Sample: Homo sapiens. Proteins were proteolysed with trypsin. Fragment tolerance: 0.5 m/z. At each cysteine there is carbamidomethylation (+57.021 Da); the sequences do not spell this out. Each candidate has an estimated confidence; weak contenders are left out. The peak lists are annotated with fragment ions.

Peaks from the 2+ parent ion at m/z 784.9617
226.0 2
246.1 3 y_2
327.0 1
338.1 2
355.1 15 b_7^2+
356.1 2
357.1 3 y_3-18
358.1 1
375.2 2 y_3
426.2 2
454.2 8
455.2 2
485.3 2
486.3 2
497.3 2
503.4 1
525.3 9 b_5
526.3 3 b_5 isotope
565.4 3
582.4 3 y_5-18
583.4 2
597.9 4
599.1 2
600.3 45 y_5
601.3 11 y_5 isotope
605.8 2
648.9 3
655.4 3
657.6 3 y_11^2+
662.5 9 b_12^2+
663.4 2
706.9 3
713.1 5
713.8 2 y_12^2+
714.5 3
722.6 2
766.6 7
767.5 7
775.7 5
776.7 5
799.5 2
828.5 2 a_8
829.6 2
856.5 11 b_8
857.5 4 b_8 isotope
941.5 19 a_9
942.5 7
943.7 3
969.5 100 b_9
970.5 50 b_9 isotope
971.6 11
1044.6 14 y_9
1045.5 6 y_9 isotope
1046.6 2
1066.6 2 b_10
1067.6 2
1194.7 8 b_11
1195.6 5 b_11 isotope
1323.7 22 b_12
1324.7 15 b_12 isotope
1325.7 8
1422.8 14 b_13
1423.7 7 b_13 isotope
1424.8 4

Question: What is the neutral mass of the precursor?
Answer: 1567.909 Da [(m/z − 1.00728) × 2].

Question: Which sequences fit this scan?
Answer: AALLRPSFIPQEVK
Posterior probability: 99%
Not ruled out: n/a

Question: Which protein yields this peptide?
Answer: Ataxin-1-like (ATXN1L, P0C7T5), residues 665 to 678.

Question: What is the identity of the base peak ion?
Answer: Assignment for m/z 969.5: b_9, i.e. the first 9 residues (AALLRPSFI), charge 1+.

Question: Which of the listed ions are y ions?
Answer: y2, y3, y5, y9, y11 and y12.

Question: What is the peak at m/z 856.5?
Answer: Peak at m/z 856.5, assigned b_8: the first 8 residues (AALLRPSF), charge 1+.